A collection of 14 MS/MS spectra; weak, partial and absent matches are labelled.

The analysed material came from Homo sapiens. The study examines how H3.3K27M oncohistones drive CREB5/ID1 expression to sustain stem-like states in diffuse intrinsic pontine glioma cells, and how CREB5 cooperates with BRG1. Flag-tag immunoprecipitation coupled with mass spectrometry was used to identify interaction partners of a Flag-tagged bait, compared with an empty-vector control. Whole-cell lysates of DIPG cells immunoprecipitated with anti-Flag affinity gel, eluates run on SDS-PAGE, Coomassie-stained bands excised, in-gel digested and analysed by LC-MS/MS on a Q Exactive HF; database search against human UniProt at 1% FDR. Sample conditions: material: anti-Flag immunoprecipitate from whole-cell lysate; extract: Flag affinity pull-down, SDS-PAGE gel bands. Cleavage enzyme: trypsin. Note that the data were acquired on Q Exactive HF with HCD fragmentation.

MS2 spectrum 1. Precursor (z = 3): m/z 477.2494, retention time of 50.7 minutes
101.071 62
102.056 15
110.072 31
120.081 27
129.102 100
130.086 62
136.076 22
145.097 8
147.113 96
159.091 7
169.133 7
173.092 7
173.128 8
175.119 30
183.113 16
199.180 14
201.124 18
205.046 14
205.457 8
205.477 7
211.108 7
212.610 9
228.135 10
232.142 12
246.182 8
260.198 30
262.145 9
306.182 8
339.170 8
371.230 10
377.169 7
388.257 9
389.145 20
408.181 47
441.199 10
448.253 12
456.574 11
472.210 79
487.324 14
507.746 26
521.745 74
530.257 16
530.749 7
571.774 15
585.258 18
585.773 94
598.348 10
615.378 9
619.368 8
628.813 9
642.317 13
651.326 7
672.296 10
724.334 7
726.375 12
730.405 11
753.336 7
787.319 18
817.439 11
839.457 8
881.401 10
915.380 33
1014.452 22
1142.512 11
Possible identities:
* M(ox)MRPVS(-h2o)DQVQIK | 0.25
* MM(ox)RPVS(-h2o)DQVQIK | 0.20
* M(ox)MRPVSD(-h2o)QVQIK | 0.05
The site of the modification is ambiguous.
Precursor neutral mass: 1428.726 Da
Matched peaks under the best match: 147.11 (y1) | 260.20 (y2) | 388.26 (y3) | 487.32 (y4) | 615.38 (y5) | 730.41 (y6) | 408.18 (b7++) | 472.21 (b8++) | 521.75 (b9++) | 585.77 (b10++) | 642.32 (b11++) | 129.10 (y1-H2O) | 130.09 (y1-NH3) | 371.23 (y3-NH3) | 228.14 (internal QV) | 101.07 (imm(Q))

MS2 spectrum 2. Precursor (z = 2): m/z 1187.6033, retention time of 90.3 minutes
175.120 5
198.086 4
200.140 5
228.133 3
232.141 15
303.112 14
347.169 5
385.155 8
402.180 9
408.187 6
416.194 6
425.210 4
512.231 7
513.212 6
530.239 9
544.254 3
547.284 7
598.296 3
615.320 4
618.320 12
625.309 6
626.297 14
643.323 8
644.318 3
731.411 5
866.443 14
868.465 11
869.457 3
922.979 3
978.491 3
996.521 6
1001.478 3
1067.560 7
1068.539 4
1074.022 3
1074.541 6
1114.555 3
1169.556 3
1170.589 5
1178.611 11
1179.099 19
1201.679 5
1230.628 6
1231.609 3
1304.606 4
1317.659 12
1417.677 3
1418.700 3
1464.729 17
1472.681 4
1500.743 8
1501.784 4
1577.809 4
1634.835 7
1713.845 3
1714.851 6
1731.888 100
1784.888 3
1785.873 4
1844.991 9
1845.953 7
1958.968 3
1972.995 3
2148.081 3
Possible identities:
* QVC(pam)QLPGLFSYAQHIASIDGR | 0.90
Formula: C105H164N30O31S | Precursor neutral mass: 2373.192 Da
Matched peaks: 175.12 (y1) | 232.14 (y2) | 347.17 (y3) | 547.28 (y5) | 618.32 (y6) | 731.41 (y7) | 868.47 (y8) | 996.52 (y9) | 1067.56 (y10) | 1230.63 (y11) | 1317.66 (y12) | 1464.73 (y13) | 1577.81 (y14) | 1634.84 (y15) | 1731.89 (y16) | 866.44 (y16++) | 1844.99 (y17) | 922.98 (y17++) | 1973.00 (y18) | 1074.02 (y19++) | 228.13 (b2) | 402.18 (b3) | 530.24 (b4) | 643.32 (b5) | 1713.85 (y16-H2O) | 1714.85 (y16-NH3) | 978.49 (y18-NH3++) | 1114.56 (y20-H2O++) | 385.16 (b3-NH3) | 512.23 (b4-H2O) | 513.21 (b4-NH3) | 625.31 (b5-H2O) | 626.30 (b5-NH3) | 200.14 (a2) | 1178.61 (prec-H2O++) | 1179.10 (prec-NH3++) | 303.11 (internal C(pam)Q) | 416.19 (internal C(pam)QL)

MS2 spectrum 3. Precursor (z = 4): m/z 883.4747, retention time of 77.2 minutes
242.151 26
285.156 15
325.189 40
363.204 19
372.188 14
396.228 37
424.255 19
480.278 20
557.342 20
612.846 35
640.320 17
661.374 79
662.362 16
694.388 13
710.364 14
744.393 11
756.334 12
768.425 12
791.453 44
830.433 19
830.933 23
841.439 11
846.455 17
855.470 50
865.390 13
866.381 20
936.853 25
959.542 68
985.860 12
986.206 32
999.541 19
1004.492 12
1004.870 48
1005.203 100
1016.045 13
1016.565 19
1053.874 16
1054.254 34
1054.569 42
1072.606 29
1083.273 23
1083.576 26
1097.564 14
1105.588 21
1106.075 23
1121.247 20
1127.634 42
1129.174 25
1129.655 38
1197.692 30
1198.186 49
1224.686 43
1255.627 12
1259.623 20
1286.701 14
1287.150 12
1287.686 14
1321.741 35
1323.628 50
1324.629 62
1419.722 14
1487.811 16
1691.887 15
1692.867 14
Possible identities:
* GINSFGFGGSNVHIILRPNTQPPPAPAPHATLPR | 0.90
Formula: C160H248N48O43 | Precursor neutral mass: 3529.870 Da | Specificity: one end was not made by the enzyme
Matched peaks: 557.34 (y5) | 791.45 (y7) | 396.23 (y7++) | 959.54 (y9) | 480.28 (y9++) | 1127.63 (y11) | 1224.69 (y12) | 612.85 (y12++) | 1321.74 (y13) | 661.37 (y13++) | 1072.61 (y20++) | 1197.69 (y22++) | 936.85 (y27+++) | 285.16 (b3) | 372.19 (b4) | 1105.59 (b21++) | 363.20 (internal PPPA) | 1198.19 (y22++ M+1)

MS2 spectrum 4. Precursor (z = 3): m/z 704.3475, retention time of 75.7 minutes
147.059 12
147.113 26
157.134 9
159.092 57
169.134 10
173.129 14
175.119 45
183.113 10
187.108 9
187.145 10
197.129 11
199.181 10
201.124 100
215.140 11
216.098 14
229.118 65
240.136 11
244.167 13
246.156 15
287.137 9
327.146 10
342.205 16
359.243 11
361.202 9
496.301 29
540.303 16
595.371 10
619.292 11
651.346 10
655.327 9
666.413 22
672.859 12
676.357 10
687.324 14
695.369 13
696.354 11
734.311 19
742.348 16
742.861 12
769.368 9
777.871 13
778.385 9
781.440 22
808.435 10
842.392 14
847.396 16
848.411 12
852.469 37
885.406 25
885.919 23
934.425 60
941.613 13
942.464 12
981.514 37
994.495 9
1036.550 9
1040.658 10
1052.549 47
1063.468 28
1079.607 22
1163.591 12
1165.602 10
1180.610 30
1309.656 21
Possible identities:
* DLLSGAAC(pam)EQAEADAVHLAR | 0.70
Precursor neutral mass: 2110.021 Da
Matched peaks: 175.12 (y1) | 246.16 (y2) | 359.24 (y3) | 496.30 (y4) | 595.37 (y5) | 666.41 (y6) | 781.44 (y7) | 852.47 (y8) | 981.51 (y9) | 1052.55 (y10) | 1180.61 (y11) | 1309.66 (y12) | 655.33 (y12++) | 742.35 (y13++) | 777.87 (y14++) | 885.41 (y17++) | 229.12 (b2) | 342.21 (b3) | 240.14 (y4-NH3++) | 1163.59 (y11-NH3) | 769.37 (y14-NH3++) | 201.12 (a2) | 216.10 (internal SGA) | 287.14 (internal SGAA)

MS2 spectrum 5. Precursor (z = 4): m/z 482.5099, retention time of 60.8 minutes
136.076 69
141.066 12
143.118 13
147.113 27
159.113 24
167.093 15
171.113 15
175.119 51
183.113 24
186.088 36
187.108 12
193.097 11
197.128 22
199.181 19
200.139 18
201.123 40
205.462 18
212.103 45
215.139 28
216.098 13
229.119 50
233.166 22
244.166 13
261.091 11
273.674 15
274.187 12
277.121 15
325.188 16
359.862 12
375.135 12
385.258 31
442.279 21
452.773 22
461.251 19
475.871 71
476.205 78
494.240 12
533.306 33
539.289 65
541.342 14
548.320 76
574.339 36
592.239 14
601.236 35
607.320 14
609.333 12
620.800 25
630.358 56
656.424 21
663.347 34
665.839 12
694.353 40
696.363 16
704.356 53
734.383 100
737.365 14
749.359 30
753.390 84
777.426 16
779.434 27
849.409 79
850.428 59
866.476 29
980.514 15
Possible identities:
* FKGQILM(diox)PNIGYGSNKK | 0.90
Formula: C86H139N23O25S | Precursor neutral mass: 1926.010 Da
Matched peaks: 147.11 (y1) | 533.31 (y5) | 696.36 (y6) | 753.39 (y7) | 866.48 (y8) | 980.51 (y9) | 539.29 (y10++) | 359.86 (y10+++) | 620.80 (y11++) | 461.25 (b4) | 574.34 (b5) | 607.32 (b11-H2O++) | 325.19 (internal PNI) | 375.14 (internal M(diox)PN) | 136.08 (imm(Y))

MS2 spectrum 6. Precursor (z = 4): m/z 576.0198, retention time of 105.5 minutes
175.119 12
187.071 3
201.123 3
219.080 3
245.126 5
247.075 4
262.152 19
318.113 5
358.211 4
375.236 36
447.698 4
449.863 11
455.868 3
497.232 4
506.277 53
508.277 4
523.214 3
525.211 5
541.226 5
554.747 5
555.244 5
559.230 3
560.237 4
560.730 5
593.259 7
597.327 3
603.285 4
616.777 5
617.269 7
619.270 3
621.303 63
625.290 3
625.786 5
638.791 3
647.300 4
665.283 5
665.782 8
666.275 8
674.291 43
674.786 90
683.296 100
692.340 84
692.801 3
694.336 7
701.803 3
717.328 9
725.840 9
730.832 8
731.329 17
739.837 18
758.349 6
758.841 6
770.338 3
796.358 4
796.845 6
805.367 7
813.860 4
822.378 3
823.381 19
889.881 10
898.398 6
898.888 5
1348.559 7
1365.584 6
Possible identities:
* QEDVSVQLEALDIMADMLSR, carrying a potassium ion in place of a proton (+37.956 Da) at an undetermined site | 0.90
Precursor neutral mass: 2300.050 Da
Matched peaks: 175.12 (y1) | 262.15 (y2) | 375.24 (y3) | 506.28 (y4) | 621.30 (y5) | 692.34 (y6) | 823.38 (y7) | 701.80 (y12++) | 758.35 (y13++) | 822.38 (y14++) | 559.23 (b5) | 1365.58 (b12) | 245.13 (y2-NH3) | 358.21 (y3-NH3) | 603.29 (y5-H2O) | 805.37 (y7-H2O) | 692.80 (y12-H2O++) | 813.86 (y14-NH3++) | 541.23 (b5-H2O) | 1348.56 (b12-NH3) | 187.07 (internal AD) | 201.12 (internal LS) | 219.08 (internal DM-CO) | 247.08 (internal DM) | 318.11 (internal MAD)

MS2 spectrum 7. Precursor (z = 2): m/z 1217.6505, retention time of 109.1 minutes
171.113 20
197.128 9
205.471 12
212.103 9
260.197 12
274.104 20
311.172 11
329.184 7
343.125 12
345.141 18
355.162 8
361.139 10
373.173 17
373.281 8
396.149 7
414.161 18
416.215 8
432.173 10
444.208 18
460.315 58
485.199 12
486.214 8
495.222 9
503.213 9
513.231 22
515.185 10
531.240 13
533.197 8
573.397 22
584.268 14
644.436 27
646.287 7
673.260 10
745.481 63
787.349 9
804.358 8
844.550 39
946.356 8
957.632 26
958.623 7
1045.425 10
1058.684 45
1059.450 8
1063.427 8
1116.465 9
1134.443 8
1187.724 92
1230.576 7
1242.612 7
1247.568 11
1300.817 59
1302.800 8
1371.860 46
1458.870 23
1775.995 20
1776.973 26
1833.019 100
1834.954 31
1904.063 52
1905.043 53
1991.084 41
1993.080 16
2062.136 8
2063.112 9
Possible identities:
* AVSDASAGD(-h2o)YGSAIETLVTAISLIK | 0.85
Formula: C107H176N26O38 | Precursor neutral mass: 2433.286 Da
Matched peaks: 260.20 (y2) | 373.28 (y3) | 460.32 (y4) | 573.40 (y5) | 644.44 (y6) | 745.48 (y7) | 844.55 (y8) | 957.63 (y9) | 1058.68 (y10) | 1187.72 (y11) | 1300.82 (y12) | 1371.86 (y13) | 1458.87 (y14) | 1776.00 (y17) | 1833.02 (y18) | 1904.06 (y19) | 1991.08 (y20) | 2062.14 (y21) | 171.11 (b2) | 373.17 (b4) | 444.21 (b5) | 531.24 (b6) | 1063.43 (b12) | 1247.57 (b14) | 355.16 (b4-H2O) | 513.23 (b6-H2O) | 584.27 (b7-H2O) | 1045.43 (b12-H2O) | 1116.47 (b13-H2O) | 416.22 (a5) | 274.10 (internal SDA) | 329.18 (internal GSAI) | 345.14 (internal DASA) | 361.14 (internal SDAS)

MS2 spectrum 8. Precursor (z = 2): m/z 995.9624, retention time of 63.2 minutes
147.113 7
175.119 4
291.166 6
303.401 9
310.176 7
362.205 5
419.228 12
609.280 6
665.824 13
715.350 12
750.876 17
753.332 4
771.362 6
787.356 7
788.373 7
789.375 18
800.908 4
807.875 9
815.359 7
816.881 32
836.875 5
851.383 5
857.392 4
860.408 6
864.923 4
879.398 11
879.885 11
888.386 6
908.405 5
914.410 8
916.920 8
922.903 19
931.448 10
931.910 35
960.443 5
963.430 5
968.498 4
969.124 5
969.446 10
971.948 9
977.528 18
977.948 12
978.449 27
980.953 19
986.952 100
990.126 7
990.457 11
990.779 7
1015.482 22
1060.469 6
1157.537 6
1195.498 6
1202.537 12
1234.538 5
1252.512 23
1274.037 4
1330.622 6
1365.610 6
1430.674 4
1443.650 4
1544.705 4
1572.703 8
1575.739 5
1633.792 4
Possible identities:
* ASAEGPLLGPEAAPSGEGAGSK with a potassium ion in place of a proton (+37.956 Da) (unlocalised) | 0.90
Precursor neutral mass: 1989.910 Da
Matched peaks: 147.11 (y1) | 291.17 (y3) | 362.21 (y4) | 419.23 (y5) | 789.38 (y9) | 860.41 (y10) | 931.45 (y11) | 1195.50 (y13) | 1252.51 (y14) | 1365.61 (y15) | 1575.74 (y17) | 788.37 (y17++) | 816.88 (y18++) | 916.92 (y20++) | 960.44 (y21++) | 1060.47 (b11) | 1202.54 (b13) | 1443.65 (b16) | 1572.70 (b17) | 771.36 (y9-H2O) | 914.41 (y11-NH3) | 807.88 (y18-H2O++) | 908.41 (y20-NH3++) | 1544.71 (a17) | 986.95 (prec-H2O++)

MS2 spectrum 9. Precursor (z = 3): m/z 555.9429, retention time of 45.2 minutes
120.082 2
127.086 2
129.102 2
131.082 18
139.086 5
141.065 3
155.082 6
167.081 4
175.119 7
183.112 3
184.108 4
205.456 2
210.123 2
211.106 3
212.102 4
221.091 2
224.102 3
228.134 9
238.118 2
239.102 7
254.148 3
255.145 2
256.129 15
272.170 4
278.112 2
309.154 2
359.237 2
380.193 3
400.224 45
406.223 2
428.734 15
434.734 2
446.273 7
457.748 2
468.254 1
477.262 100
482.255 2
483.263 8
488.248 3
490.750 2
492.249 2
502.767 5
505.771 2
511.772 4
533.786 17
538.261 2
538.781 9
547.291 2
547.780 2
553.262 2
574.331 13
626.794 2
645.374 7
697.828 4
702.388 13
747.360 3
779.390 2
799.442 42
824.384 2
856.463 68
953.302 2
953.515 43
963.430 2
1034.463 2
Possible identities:
* ATVAAFAASEGH(cam)SHPR | 0.15
* ATVAAFAASEGHSH(cam)PR | 0.15
The site of the modification is ambiguous.
Precursor neutral mass: 1664.807 Da
Matched peaks under the best match: 175.12 (y1) | 272.17 (y2) | 747.36 (y6) | 963.43 (y8) | 1034.46 (y9) | 553.26 (y10++) | 626.79 (y11++) | 697.83 (b14++) | 255.15 (y2-NH3) | 155.08 (b2-H2O) | 254.15 (b3-H2O) | 120.08 (imm(F))

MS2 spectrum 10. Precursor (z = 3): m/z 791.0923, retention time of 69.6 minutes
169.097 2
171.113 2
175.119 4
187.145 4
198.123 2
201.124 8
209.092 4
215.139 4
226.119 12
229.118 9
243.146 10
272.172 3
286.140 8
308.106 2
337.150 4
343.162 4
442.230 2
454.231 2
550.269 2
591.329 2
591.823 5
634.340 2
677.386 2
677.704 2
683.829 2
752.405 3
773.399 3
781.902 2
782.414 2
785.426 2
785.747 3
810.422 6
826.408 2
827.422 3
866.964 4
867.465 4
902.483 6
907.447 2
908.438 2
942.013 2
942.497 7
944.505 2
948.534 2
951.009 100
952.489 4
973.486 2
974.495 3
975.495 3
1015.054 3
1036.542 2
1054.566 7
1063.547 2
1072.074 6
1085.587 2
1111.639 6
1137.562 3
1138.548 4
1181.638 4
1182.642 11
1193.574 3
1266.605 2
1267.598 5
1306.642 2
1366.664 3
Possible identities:
* VENKPALSSNEQLC(cam)FLVR(me)PR | 0.30
* VENKPALSSNE(me)QLC(cam)FLVRPR | 0.05
The site of the modification is ambiguous.
Precursor neutral mass: 2370.255 Da
Matched peaks under the best match: 175.12 (y1) | 272.17 (y2) | 810.42 (y13++) | 866.96 (y14++) | 902.48 (y15++) | 951.01 (y16++) | 1015.05 (y17++) | 1072.07 (y18++) | 229.12 (b2) | 343.16 (b3) | 942.50 (y16-NH3++) | 454.23 (b4-NH3) | 907.45 (b16-NH3++) | 201.12 (a2) | 169.10 (internal PA) | 243.15 (internal NK) | 308.11 (internal C(cam)F) | 867.47 (y14++ M+1)

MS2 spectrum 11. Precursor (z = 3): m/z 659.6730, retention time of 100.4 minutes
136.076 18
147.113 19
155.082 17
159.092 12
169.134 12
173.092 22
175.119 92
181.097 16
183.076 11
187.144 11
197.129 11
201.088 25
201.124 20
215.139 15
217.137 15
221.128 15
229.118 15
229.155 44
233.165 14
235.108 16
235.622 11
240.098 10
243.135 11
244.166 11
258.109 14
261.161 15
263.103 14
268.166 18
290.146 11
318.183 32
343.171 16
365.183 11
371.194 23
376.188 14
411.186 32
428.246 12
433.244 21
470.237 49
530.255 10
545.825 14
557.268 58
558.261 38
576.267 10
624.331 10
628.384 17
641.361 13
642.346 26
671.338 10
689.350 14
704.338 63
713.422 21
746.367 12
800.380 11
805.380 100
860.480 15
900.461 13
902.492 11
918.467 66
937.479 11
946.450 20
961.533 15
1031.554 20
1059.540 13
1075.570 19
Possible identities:
* DRLVSPDLQLDASVRDR with a sodium ion in place of a proton (+21.982 Da); the site is not settled | 0.30
Precursor neutral mass: 1975.997 Da
Matched peaks: 175.12 (y1) | 290.15 (y2) | 805.38 (b7) | 918.47 (b8) | 900.46 (b8-H2O)

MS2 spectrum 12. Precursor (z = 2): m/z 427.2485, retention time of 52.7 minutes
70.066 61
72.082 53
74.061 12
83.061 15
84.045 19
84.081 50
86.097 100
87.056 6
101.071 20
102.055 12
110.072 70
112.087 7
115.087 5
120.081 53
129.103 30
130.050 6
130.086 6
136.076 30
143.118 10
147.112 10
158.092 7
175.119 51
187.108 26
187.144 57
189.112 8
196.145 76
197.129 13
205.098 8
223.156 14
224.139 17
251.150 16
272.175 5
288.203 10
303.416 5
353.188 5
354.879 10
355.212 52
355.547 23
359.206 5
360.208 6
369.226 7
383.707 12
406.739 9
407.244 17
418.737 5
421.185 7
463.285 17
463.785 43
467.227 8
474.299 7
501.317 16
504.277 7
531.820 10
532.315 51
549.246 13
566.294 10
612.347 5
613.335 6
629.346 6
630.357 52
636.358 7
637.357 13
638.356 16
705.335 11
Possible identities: unassigned
Precursor neutral mass: 852.482 Da

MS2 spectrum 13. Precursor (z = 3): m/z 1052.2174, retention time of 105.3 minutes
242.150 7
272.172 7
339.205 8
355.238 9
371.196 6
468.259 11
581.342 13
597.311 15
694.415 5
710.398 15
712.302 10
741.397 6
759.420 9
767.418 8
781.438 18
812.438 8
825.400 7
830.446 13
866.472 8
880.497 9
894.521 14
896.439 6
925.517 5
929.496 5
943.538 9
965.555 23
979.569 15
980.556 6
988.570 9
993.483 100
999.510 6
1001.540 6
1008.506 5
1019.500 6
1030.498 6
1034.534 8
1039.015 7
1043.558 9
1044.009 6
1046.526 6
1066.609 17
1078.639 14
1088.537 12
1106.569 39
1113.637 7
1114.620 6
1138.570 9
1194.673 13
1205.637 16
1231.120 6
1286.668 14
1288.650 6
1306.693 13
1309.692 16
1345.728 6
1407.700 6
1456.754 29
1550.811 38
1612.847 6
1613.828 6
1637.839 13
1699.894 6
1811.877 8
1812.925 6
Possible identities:
* LPLQELWVVFDDSGVFDQTALAIEH(cam)VR | 0.50
* LPLQELWVVFDDSGVFDQTALAIE(cam)HVR | 0.25
The site of the modification is ambiguous.
Precursor neutral mass: 3153.630 Da
Matched peaks under the best match: 597.31 (y4) | 710.40 (y5) | 781.44 (y6) | 894.52 (y7) | 965.56 (y8) | 1066.61 (y9) | 1194.67 (y10) | 1309.69 (y11) | 1456.75 (y12) | 1612.85 (y14) | 1699.89 (y15) | 1039.02 (y18++) | 1088.54 (y19++) | 1231.12 (y21++) | 581.34 (b5) | 694.42 (b6) | 880.50 (b7) | 979.57 (b8) | 1078.64 (b9) | 1030.50 (y18-NH3++) | 1407.70 (y24-NH3++) | 1046.53 (prec-NH3+++) | 339.21 (internal PLQ) | 371.20 (internal LQE) | 767.42 (internal PLQELW)

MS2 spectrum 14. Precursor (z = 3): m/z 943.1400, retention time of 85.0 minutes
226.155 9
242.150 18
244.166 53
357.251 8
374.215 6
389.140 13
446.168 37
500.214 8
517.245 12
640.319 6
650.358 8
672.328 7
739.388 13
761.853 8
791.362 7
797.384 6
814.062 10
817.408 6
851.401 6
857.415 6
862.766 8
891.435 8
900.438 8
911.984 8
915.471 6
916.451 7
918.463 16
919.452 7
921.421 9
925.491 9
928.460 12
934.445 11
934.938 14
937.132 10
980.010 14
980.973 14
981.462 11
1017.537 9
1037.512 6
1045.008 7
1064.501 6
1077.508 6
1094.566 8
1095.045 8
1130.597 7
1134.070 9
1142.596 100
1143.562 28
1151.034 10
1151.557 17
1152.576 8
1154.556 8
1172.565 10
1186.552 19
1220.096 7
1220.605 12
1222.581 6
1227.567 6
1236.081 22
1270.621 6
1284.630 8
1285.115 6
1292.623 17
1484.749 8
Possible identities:
* IQFHNVKPEYLDAYNSLTEAVLPK with a calcium ion in place of two protons (+37.947 Da) (unlocalised) | 0.90
Precursor neutral mass: 2826.398 Da
Matched peaks: 244.17 (y2) | 357.25 (y3) | 980.97 (y17++) | 1045.01 (y18++) | 1151.56 (y20++) | 1220.10 (y21++) | 242.15 (b2) | 640.32 (b5) | 739.39 (b6) | 761.85 (b12++) | 797.38 (b13++) | 1151.03 (b19++) | 1186.55 (b20++) | 1236.08 (b21++) | 1292.62 (b22++) | 226.16 (y2-H2O) | 1284.63 (y22-H2O++) | 1285.12 (y22-NH3++) | 1077.51 (b18-H2O++) | 1227.57 (b21-NH3++) | 937.13 (prec-H2O+++) | 1220.61 (y21++ M+1)